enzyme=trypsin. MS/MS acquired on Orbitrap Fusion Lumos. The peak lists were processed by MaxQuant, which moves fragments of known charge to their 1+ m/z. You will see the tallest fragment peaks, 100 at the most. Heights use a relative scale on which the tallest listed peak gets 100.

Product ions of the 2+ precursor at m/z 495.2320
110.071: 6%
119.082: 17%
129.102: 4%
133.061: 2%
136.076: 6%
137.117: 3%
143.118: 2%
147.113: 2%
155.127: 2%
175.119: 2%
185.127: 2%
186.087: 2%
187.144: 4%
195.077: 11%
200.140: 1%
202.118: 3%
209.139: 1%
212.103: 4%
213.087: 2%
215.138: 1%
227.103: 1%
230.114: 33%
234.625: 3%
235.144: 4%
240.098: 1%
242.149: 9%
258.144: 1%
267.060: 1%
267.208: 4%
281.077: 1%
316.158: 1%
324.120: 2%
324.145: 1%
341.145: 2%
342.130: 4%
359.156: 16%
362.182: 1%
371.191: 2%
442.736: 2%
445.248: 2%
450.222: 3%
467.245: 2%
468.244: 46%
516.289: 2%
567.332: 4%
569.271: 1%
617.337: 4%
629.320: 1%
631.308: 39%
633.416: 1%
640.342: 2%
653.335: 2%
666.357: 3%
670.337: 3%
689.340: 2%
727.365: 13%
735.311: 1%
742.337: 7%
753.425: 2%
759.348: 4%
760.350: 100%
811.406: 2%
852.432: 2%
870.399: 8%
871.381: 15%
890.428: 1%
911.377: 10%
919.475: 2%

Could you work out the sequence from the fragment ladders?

A precursor at m/z 495.2320 with charge 2+ means a neutral mass of 988.449 Da.

y ions: C-terminus first, starting mass water plus a proton (19.018):
y1 185.127: +166.109 = R(+10.01)
y2 242.149: +57.022 = G
y3 371.191: +129.042 = E
y4 468.244: +97.053 = P
y5 631.308: +163.064 = Y
y6 760.350: +129.042 = E
Remainder from the last y ion to MH+: 229.11 = a mass that would fit Q + T

b ladder from the N-terminus, baseline proton = 1.007:
b2 230.114: +229.107 = a mass that would fit Q + T
b3 359.156: +129.042 = E

Together the steps give {229.107}EYPEGR[Label:13C(6)15N(4)], with each open stretch written as its mass.

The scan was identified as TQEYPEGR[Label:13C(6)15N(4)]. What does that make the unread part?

229.107 Da is TQ, whose residues add up to 229.106.
Total: 988.449 Da calculated, 988.449 Da from the precursor.

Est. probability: 99%
Peak annotations: imm(Y) (136.076); y1 (185.127); a2 (202.118); b2-H2O (212.103); b2-NH3 (213.087); int(PE) (227.103); b2 (230.114); y4²⁺ (234.625); y2 (242.149); y5²⁺ (316.158); b3-H2O (341.145); b3-NH3 (342.130); b3 (359.156); y3 (371.191); y4 (468.244); y5 (631.308); y6-H2O (742.337); y6 (760.350); y7-H2O (870.399); y7-NH3 (871.381)